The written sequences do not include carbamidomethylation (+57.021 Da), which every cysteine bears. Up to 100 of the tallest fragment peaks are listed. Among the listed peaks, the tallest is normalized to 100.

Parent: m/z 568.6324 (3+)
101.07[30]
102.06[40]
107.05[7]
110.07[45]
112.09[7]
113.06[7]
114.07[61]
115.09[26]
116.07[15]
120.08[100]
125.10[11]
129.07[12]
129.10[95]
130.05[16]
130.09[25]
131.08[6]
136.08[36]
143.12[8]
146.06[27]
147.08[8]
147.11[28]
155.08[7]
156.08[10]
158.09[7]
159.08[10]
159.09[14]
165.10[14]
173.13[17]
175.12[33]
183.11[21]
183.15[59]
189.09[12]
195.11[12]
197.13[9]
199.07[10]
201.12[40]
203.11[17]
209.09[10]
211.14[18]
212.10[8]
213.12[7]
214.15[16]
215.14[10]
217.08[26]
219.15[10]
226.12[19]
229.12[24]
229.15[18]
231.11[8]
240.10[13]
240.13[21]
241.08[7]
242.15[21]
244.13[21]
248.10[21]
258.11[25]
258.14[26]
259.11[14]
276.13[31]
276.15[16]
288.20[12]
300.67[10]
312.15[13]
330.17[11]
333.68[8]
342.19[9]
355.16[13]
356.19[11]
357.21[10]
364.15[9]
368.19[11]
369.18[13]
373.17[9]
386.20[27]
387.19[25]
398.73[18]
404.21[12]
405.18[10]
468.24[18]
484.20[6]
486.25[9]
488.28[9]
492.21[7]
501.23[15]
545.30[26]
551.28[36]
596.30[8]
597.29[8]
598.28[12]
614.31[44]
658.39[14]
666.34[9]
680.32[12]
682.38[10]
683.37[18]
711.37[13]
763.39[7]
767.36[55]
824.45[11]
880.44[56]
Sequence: IDKEQPILSEFQEK
Match probability: 0.99
PTMs: none
Theoretical neutral mass: 1702.8778 Da
Mass error: -1.4 ppm
Share of listed intensity explained: 46%
Cleavages seen: 12 of 13
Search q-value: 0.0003
Measured neutral mass: 1702.875 Da
Peptide ends: one end was not made by the enzyme
Ion assignments:
mz,ion
101.07,imm(Q)
102.06,imm(E)
120.08,imm(F)
129.10,y1-H2O
130.09,y1-NH3
147.11,y1
201.12,a2
229.12,b2
258.14,y2-H2O
276.15,y2
312.15,LSE-H2O internal
330.17,LSE internal
355.16,EQP internal
356.19,b6 2+
357.21,b3
364.15,SEF internal
373.17,DKE internal
386.20,y3-H2O
387.19,y3-NH3
404.21,y3
405.18,EFQ internal
468.24,b4-H2O
486.25,b4
492.21,SEFQ internal
501.23,DKEQ internal
551.28,y4
596.30,b5-H2O
597.29,b5-NH3
614.31,b5
680.32,y5
683.37,a6
711.37,b6
767.36,y6
824.45,b7
880.44,y7

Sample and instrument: Organism(s): Rattus norvegicus. Recorded for this sample: method: nanoLC-MS/MS, data-dependent acquisition, label-free. Proteins were proteolysed with trypsin.